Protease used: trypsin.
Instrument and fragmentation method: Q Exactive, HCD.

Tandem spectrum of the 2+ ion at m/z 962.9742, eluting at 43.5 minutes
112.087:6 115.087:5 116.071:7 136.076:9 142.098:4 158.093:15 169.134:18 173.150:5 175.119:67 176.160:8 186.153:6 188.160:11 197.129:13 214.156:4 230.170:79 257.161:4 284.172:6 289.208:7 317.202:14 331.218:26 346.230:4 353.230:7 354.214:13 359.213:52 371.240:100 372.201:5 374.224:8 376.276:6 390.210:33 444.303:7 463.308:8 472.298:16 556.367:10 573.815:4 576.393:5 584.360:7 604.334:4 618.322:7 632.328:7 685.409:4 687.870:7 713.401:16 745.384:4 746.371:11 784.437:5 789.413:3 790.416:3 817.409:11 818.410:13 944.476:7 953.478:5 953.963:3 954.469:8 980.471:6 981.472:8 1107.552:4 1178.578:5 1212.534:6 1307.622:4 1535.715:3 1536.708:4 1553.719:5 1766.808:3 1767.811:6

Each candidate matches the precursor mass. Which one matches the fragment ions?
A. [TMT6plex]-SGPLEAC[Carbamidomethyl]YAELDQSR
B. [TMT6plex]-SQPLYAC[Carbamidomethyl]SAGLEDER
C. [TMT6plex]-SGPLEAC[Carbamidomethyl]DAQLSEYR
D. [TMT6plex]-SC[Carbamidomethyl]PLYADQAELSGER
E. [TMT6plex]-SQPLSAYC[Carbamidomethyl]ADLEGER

Best fit: A

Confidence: high, 90%
What each peak is: 112.087 [imm. R-NH3], 136.076 [imm. Y], 158.093 [y1-NH3], 175.119 [y1], 230.170 [whole tag], 289.208 [a1], 317.202 [b1], 346.230 [a2], 372.201 [y3-H2O], 374.224 [b2], 390.210 [y3], 556.367 [a4], 584.360 [b4], 618.322 [y5], 685.409 [a5], 713.401 [b5], 784.437 [b6], 818.410 [y7], 944.476 [b7], 953.963 [precursor-H2O 2+], 954.469 [precursor-NH3 2+], 981.472 [y8], 1107.552 [b8], 1178.578 [b9], 1212.534 [y10], 1307.622 [b10], 1535.715 [b12], 1536.708 [b12 isotope]